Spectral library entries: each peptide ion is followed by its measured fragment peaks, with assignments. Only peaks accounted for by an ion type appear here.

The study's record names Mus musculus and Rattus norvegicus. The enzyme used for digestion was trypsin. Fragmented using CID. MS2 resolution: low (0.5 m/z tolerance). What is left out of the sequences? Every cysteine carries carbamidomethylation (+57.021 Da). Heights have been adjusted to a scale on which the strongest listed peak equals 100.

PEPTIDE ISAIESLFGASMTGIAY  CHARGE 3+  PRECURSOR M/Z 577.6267
182.1=21 y1
253.1=25 y2
385.3=8 b4
423.3=7 y4
495.7=8 b10^2
514.4=7 b5
539.2=12 b11^2
601.4=9 b6
655.1=33 b13^2
683.5=14 b14^2
696.5=13 b7-18
714.5=16 b7
715.5=9 b7 13C
731.1=24 b15-18^2
740.3=98 b15^2
742.5=10 y7
766.8=71 b16-18^2
775.6=100 b16^2
843.6=7 b8-18
861.6=16 b8
870.4=15 y9
918.6=11 b9
Assignment confidence: 0.99